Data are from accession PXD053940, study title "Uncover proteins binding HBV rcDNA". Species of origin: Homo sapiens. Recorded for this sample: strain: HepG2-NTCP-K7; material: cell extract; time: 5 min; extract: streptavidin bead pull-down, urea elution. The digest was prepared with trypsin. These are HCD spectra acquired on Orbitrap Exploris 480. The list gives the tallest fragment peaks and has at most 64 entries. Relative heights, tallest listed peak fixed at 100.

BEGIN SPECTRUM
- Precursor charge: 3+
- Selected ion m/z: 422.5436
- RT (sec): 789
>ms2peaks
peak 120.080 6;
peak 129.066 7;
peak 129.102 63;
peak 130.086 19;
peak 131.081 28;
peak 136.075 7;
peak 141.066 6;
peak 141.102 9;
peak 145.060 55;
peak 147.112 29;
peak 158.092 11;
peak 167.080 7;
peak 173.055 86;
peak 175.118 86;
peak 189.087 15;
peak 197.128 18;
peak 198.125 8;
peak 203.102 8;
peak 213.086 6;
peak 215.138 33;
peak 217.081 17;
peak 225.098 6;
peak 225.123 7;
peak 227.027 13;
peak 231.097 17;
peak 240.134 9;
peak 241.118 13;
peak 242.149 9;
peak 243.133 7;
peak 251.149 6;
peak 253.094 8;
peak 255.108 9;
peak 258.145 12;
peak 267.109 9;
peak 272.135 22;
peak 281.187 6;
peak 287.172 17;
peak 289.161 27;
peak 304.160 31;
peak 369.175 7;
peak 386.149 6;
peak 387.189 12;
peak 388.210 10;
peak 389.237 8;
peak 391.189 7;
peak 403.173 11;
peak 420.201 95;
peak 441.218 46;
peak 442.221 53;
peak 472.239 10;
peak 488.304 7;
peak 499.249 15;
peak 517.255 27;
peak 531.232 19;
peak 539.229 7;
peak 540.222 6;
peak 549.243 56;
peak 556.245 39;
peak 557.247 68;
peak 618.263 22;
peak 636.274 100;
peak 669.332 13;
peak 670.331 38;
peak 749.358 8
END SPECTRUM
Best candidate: (cam)-TKTEISEMNR
Assignment confidence: toss-up
Other candidates: TK(cam)TEISEMNR [long shot]
Same sequence; the site is what is uncertain.
Peak identities, assuming the first:
131.081: a1+
158.092: y1-NH3+
175.118: y1+
272.135: y2-NH3+
287.172: b2+
289.161: y2+
403.173: y3-NH3+
420.201: y3+
499.249: b4-H2O+
517.255: b4+
531.232: y4-H2O+
549.243: y4+
618.263: y5-H2O+
636.274: y5+
749.358: y6+